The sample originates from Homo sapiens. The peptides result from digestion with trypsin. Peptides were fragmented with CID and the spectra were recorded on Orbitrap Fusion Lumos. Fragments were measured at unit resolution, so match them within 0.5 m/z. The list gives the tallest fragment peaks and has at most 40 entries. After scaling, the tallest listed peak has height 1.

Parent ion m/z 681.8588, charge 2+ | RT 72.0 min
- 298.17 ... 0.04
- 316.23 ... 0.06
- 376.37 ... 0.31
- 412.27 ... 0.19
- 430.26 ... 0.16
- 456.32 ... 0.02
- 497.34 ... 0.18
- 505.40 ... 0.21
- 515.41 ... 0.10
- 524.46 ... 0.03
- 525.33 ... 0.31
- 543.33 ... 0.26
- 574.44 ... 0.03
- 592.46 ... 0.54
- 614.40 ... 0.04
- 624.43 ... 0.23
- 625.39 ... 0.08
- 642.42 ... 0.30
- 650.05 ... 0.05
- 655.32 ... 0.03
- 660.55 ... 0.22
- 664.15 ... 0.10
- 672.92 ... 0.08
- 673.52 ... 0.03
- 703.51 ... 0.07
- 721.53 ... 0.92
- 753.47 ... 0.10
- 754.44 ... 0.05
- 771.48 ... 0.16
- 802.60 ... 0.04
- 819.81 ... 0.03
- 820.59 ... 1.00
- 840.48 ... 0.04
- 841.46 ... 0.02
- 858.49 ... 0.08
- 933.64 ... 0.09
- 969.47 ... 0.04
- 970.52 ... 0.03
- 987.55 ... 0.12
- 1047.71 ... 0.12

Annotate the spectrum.
y1	376.37
y2	505.40
y3	592.46
y4	721.53
y5	820.59
y6	933.64
y7	1047.71
y7++	524.46
b2	316.23
b3	430.26
b4	543.33
b5	642.42
b6	771.48
b7	858.49
b8	987.55
y3-H2O	574.44
y4-H2O	703.51
y5-H2O	802.60
b2-H2O	298.17
b3-H2O	412.27
b4-H2O	525.33
b5-H2O	624.43
b6-H2O	753.47
b7-H2O	840.48
b8-H2O	969.47
a5	614.40
y7-H2O++ or a4	515.41
prec-H2O++	672.92

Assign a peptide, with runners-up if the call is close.
EWNIVESEK[TMT6plex]
ID confidence: 99%
Other contenders: none

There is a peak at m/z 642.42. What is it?
m/z 642.42 is assigned as b5, that is, the first 5 residues (EWNIV), charge 1+.

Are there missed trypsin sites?
None.

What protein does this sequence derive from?
RNA polymerase-associated protein RTF1 homolog (RTF1, Q92541), residues 569 to 577.